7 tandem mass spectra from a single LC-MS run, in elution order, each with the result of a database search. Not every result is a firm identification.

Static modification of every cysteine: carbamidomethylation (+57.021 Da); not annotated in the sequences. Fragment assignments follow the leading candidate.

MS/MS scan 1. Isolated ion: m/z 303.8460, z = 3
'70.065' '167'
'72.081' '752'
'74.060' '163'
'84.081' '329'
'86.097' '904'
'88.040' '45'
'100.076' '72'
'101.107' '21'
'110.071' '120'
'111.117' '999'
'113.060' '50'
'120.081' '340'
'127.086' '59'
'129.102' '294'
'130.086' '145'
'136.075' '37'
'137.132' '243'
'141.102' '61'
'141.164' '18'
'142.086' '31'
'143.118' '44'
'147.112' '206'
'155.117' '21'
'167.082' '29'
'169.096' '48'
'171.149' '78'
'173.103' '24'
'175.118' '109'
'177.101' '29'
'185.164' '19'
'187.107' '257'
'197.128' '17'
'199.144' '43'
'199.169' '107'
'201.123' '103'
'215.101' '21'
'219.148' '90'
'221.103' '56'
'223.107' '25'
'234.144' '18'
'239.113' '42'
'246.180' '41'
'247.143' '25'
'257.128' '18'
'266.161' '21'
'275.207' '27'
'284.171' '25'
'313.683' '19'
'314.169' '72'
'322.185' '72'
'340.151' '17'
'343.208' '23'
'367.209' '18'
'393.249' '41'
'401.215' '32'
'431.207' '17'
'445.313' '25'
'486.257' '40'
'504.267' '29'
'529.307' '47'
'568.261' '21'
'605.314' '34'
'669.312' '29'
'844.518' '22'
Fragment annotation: [(147.112, "y1+ +K"), (74.060, "y1++"), (275.207, "y2+ +K"), (445.313, "y4+ +GL"), (129.102, "y1-H2O+"), (130.086, "y1-NH3+"), (72.081, "immonium V"), (84.081, "immonium K-NH3"), (86.097, "immonium L/I"), (101.107, "immonium K"), (120.081, "immonium F")]
Candidate: M(ox)VFAGLKK
Confidence in the match: likely, 75%

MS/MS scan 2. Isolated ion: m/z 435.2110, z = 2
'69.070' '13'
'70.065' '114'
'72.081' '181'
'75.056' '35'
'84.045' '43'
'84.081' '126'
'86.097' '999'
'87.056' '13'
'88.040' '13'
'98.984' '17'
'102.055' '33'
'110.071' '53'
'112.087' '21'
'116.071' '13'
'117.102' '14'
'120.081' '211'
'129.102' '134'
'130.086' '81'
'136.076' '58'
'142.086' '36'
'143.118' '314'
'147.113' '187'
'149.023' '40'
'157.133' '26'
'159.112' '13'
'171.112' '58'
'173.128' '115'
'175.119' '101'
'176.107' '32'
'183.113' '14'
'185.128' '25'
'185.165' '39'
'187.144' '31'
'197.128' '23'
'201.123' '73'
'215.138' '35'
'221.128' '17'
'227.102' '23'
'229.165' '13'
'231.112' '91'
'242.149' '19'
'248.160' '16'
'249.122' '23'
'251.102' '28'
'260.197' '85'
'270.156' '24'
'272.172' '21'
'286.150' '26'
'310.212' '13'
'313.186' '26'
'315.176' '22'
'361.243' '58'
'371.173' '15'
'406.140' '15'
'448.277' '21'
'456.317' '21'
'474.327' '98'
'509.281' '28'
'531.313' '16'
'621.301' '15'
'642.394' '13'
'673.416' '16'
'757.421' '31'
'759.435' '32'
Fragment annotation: [(175.119, "y1+ +R"), (621.301, "y5+"), (249.122, "b2+ +FT"), (231.112, "b2-H2O+"), (221.128, "a2+"), (86.097, "immonium L/I"), (88.040, "immonium D"), (112.087, "immonium R-NH3"), (120.081, "immonium F")]
Candidate: FTSLMDR
Confidence in the match: toss-up, 55%

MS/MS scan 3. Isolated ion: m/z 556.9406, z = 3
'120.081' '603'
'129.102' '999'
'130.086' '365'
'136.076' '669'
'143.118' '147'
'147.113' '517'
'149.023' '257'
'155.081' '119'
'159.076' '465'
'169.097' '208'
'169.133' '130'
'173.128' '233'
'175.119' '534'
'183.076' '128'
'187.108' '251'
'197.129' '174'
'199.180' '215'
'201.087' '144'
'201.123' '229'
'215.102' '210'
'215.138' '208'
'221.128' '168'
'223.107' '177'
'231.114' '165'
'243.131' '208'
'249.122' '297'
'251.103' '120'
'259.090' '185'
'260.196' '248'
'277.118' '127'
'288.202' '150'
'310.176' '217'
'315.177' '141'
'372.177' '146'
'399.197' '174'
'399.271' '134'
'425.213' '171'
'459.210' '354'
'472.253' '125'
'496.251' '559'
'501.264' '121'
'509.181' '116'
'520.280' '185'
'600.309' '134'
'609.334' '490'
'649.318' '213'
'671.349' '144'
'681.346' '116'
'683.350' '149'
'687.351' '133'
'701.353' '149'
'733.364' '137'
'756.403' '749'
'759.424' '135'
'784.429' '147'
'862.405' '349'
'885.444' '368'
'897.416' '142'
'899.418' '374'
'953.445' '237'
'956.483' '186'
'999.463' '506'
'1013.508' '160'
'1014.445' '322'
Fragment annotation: [(147.113, "y1+ +K"), (310.176, "y2+ +Y"), (681.346, "y5+ +LEE"), (897.416, "y7+ +SE"), (201.123, "b2+ +SI"), (472.253, "b4+ +RD"), (600.309, "b5+ +Q"), (701.353, "b6+ +T"), (129.102, "y1-H2O+"), (130.086, "y1-NH3+"), (683.350, "b6-H2O+"), (173.128, "a2+"), (136.076, "immonium Y")]
Candidate: SIRDQTASELEEYK
Confidence in the match: near certain, 99%
Molecular formula: C70H113N19O28
Calculated monoisotopic mass: 1667.8002 Da
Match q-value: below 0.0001
Likely interfering peptide: TGAEFIASYR (2+, m/z 557.78): b2+ 159.076, y1+ 175.119, y3+ 425.213, y4+ 496.251, y5+ 609.334, y6+ 756.403, y7+ 885.444, y8+ 956.483, y9+ 1013.508

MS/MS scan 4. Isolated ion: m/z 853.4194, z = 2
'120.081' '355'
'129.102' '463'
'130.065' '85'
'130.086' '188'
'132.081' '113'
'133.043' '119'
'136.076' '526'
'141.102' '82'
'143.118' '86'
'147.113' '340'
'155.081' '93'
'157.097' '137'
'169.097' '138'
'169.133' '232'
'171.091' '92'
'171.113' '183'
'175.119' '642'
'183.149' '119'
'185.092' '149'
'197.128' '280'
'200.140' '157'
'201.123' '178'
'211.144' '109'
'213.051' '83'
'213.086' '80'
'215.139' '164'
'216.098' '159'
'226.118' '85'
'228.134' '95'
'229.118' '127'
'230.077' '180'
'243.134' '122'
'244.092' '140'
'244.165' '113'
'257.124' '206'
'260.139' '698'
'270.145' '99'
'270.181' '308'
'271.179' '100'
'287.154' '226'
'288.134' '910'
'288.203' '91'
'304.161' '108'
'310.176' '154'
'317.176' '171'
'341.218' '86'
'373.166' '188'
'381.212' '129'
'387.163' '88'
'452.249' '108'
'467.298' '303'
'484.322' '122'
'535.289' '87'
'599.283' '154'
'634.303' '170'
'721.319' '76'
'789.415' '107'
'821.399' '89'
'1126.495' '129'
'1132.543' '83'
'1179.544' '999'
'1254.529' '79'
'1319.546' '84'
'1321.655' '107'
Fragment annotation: [(175.119, "y1+ +R"), (634.303, "y5+"), (1179.544, "y10+"), (171.113, "b2+ +LG"), (143.118, "a2+"), (270.145, "int. PAT"), (133.043, "immonium C(cam)"), (136.076, "immonium Y")]
Candidate: LGSPATPYAVDEAVCR
Confidence in the match: very likely, 90%
Molecular formula: C73H116N20O25S
Calculated monoisotopic mass: 1704.8141 Da
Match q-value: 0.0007

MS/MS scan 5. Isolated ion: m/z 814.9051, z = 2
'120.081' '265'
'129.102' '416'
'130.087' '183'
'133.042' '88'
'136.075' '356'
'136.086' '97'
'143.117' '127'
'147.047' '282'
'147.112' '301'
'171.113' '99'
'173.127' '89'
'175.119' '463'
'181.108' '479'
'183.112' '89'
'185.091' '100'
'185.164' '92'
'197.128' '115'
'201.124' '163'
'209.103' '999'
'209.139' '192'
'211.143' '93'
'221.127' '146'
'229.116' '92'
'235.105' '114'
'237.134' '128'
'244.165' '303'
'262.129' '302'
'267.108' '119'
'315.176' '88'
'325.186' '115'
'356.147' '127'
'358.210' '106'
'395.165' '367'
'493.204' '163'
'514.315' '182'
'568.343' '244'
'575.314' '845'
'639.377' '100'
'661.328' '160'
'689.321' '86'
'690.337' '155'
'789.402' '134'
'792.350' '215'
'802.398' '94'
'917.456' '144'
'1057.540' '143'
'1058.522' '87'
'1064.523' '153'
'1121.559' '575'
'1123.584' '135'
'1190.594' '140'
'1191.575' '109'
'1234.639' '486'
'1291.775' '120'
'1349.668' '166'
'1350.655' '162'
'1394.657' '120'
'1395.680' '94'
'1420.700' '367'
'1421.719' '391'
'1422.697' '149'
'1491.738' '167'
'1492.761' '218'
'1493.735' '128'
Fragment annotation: [(175.119, "y1+ +R"), (575.314, "y5+"), (690.337, "y6+ +D"), (789.402, "y7+ +V"), (917.456, "y8+ +Q"), (1064.523, "y9+ +F"), (1121.559, "y10+ +G"), (1234.639, "y11+ +L"), (1349.668, "y12+ +D"), (1420.700, "y13+ +A"), (1491.738, "y14+ +A"), (209.103, "b2+ +HA"), (395.165, "b4+ +AD"), (262.129, "b3-H2O+"), (181.108, "a2+"), (143.117, "int. LG-CO"), (171.113, "int. LG"), (173.127, "int. LS-CO"), (183.112, "int. LS-H2O"), (201.124, "int. LS"), (229.116, "int. DL"), (120.081, "immonium F")]
Candidate: HAADLGFQVDALSER
Confidence in the match: near certain, 99%
Molecular formula: C70H109N21O24
Calculated monoisotopic mass: 1627.7954 Da
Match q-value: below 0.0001

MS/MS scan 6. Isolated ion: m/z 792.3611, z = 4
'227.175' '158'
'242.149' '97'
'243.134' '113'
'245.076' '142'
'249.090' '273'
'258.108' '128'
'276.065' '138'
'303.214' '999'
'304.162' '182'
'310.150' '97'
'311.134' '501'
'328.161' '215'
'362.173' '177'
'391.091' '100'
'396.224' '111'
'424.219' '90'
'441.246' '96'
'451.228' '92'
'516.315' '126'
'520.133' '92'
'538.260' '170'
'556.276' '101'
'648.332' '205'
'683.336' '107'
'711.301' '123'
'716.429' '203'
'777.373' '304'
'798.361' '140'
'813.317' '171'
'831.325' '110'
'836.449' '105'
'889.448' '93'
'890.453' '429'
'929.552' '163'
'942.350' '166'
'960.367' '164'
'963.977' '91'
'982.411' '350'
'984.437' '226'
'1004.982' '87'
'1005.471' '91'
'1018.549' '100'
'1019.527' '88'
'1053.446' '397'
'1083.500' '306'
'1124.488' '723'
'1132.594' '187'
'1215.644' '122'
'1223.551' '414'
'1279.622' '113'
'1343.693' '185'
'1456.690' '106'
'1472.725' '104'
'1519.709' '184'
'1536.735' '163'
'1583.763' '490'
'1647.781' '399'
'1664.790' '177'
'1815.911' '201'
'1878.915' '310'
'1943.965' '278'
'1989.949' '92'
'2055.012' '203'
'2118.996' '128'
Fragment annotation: [(303.214, "y2+ +KR"), (648.332, "y5+ +ETD"), (777.373, "y6+ +E"), (890.453, "y7+ +L"), (1018.549, "y8+ +K"), (1132.594, "y9+ +N"), (1279.622, "y10+ +M(ox)"), (1536.735, "y12+ +EQ"), (1664.790, "y13+ +Q"), (889.448, "y14++ +L"), (1878.915, "y15+ +T"), (1519.709, "y25++"), (328.161, "b3+ +QAQ"), (441.246, "b4+ +I"), (556.276, "b5+ +D"), (831.325, "b7+ +CD"), (960.367, "b8+ +E"), (1343.693, "y11-CH4SO+"), (1472.725, "y12-CH4SO+"), (1647.781, "y13-NH3+"), (1943.965, "y16-CH4SO+"), (1989.949, "y16-H2O+"), (2118.996, "y17-NH3+"), (310.150, "b3-H2O+"), (311.134, "b3-NH3+"), (424.219, "b4-NH3+"), (538.260, "b5-H2O+"), (813.317, "b7-H2O+"), (942.350, "b8-H2O+"), (242.149, "int. QI"), (243.134, "int. LE"), (245.076, "int. DE"), (258.108, "int. QE"), (276.065, "int. DC"), (391.091, "int. DCD"), (520.133, "int. DCDE")]
Candidate: QAQIDCDEAQETLQEQM(ox)NKLEETDKR
Confidence in the match: near certain, 99%
Molecular formula: C126H208N38O53S2
Calculated monoisotopic mass: 3165.4190 Da
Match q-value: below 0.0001

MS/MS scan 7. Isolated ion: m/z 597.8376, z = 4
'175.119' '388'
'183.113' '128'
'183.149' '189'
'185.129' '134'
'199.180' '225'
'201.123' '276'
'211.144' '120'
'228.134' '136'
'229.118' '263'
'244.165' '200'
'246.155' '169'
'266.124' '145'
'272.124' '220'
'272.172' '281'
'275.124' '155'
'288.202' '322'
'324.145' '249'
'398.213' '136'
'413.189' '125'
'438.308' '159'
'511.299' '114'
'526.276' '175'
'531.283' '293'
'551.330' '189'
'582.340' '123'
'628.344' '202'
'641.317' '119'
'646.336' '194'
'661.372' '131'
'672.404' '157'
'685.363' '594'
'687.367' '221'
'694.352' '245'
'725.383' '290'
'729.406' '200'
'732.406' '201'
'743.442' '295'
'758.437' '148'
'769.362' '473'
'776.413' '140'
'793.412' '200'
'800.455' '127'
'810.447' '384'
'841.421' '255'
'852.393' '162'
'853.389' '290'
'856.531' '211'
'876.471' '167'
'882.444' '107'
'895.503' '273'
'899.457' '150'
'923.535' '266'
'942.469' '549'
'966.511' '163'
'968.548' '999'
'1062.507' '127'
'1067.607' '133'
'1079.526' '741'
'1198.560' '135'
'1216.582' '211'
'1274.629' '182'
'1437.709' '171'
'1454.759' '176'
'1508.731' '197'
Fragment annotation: [(244.165, "y2+ +PK"), (687.367, "y6+"), (800.455, "y7+ +I"), (968.548, "y9+ +PA"), (1067.607, "y10+ +V"), (266.124, "b3+ +AGH"), (413.189, "b4+ +F"), (526.276, "b5+ +I"), (769.362, "b7+ +NE"), (882.444, "b8+ +I"), (661.372, "b12++"), (438.308, "int. PIKV")]
Candidate: AGHFINEITPIKVPAIGKEEPK
Confidence in the match: very likely, 90%
Molecular formula: C110H178N28O31
Calculated monoisotopic mass: 2387.3213 Da
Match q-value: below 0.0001

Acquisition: The biological source of the sample is Schistosoma mansoni. The study maps the proteins of the esophagus and gut of adult Schistosoma mansoni to find vaccine candidates targeted by protective immunity. Dissected esophageal fragments and male heads were compared by shotgun proteomics with the posterior third of the male body, used as a reference proteome for relative quantification. Sample details: material: male posterior third (back end); time: adult, 45 days after mouse infection; sex: male. The proteins underwent trypsin digestion.